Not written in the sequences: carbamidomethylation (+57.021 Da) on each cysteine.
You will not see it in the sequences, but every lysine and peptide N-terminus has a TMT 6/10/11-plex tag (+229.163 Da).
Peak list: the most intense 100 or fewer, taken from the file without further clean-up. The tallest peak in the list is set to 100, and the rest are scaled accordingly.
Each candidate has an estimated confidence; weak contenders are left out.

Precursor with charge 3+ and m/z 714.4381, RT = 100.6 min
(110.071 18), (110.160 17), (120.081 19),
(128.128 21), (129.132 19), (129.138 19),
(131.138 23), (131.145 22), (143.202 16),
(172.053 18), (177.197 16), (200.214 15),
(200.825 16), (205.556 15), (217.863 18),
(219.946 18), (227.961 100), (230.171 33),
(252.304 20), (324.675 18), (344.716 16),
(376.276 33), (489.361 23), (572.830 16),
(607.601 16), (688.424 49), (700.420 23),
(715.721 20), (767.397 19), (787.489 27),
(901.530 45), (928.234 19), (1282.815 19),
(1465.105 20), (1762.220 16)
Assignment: TPFLVNPLLEADILK
Certainty: 90%
Modified residues: only the fixed ones
Molecular formula: C96[13C]8H171N19[15N]2O26
Monoisotopic mass: 2140.2913 Da
Error: +0.5 ppm
Bond coverage: 5 of 14
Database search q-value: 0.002
Observed mass: 2140.292 Da
Identified fragments:
imm. F 120.08
tag reporter 128.13
tag reporter 129.13
tag reporter 129.14
tag reporter 131.14
tag reporter 131.15
tag ion 230.17
y(1) 376.28
y(2) 489.36
b(4) 688.42
b(5) 787.49
b(6) 901.53

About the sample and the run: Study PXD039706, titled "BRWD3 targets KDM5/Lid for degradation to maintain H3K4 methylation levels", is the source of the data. This sample is of Drosophila melanogaster origin. Recorded for this sample: material: embryos; time: 18-24 h after egg laying; extract: anti-HA immunoprecipitation; mixed conditions: BRWD3-HA IP and Oregon-R control IP, 3 replicates each. Proteolysis was carried out with trypsin. Mass spectrometer: Orbitrap Fusion. Fragmentation method: HCD.